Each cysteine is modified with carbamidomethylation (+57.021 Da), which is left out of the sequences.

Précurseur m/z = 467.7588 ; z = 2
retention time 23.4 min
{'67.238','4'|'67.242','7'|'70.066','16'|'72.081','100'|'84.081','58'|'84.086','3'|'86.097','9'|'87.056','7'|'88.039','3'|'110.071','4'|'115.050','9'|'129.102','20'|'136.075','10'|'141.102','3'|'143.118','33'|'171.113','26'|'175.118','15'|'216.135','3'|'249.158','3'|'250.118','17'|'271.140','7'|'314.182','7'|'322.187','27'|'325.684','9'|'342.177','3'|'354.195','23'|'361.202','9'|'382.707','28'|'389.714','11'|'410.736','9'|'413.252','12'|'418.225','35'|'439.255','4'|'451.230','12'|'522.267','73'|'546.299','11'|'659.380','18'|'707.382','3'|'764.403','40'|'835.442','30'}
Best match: VAK(gg)AEFR
Estimated confidence: 0.99
Not ruled out: none in contention
Elemental formula: C41H67N13O12
Precursor error: -0.2 ppm
Share of listed intensity explained: 61%
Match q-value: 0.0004
Precursor neutral mass: 933.503 Da
Order not shown by the fragments: none
Fragment annotation:
imm(V)	72.081
a(2)+	143.118
b(2)+	171.113
y(1)+	175.118
int AK(gg)	314.182
y(2)+	322.187
y(5)++	382.707
b(3)+	413.252
y(6)++	418.225
y(3)+	451.230
y(4)+	522.267
y(5)+	764.403
y(6)+	835.442

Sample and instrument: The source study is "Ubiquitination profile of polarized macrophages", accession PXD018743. The sample analysed here came from Mus musculus. Experimental condition: material: macrophages; treatment: vehicle (PBS); extract: K-ε-GG ubiquitin remnant peptide enrichment. Proteins were proteolysed with trypsin. Spectra were acquired by HCD fragmentation; the instrument was Q Exactive.